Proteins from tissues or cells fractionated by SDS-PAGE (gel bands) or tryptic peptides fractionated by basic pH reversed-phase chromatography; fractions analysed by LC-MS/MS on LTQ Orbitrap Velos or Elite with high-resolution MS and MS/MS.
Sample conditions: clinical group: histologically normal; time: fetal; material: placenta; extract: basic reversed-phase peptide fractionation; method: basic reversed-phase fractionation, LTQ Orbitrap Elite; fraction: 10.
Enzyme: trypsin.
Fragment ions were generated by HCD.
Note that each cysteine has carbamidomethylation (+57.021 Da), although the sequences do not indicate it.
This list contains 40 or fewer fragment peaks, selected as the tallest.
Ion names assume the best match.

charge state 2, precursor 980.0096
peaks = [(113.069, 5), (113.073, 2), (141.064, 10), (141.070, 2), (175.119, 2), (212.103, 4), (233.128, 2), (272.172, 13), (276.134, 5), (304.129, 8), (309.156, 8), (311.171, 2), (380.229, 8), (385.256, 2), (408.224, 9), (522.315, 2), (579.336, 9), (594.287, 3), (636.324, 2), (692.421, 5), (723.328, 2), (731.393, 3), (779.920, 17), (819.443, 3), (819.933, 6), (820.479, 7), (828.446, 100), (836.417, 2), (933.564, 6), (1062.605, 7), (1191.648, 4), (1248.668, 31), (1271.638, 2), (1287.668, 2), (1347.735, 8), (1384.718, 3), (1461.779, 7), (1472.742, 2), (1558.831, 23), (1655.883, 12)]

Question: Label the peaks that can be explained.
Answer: 113.07 -> a1, 141.06 -> b1, 175.12 -> y1, 212.10 -> int PN, 272.17 -> y2, 276.13 -> a2, 304.13 -> b2, 309.16 -> int PPN, 311.17 -> int PNV, 385.26 -> y3, 408.22 -> int PPNV, 522.32 -> y4, 579.34 -> y5, 594.29 -> int PPNVGE, 692.42 -> y6, 731.39 -> y13^2+, 779.92 -> y14^2+, 819.44 -> y15-H2O^2+, 819.93 -> y15-NH3^2+, 820.48 -> y7, 828.45 -> y15^2+, 933.56 -> y8, 1062.61 -> y9, 1191.65 -> y10, 1248.67 -> y11, 1347.74 -> y12, 1461.78 -> y13, 1558.83 -> y14, 1655.88 -> y15

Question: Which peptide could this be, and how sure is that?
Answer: (+43.01)-PYPPNVGEEIQIGHIPR
Est. probability: 99%
Lower-ranked matches: none found

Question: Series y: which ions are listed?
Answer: y1, y2, y3, y4, y5, y6, y7, y8, y9, y10, y11, y12, y13, y14 and y15.

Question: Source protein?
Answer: Fibronectin (FN1, P02751), residues 2166 to 2182.

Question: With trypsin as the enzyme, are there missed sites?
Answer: Zero missed sites.

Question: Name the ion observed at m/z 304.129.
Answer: m/z 304.129 is due to b2, that is, the first 2 residues (PY), charge 1+.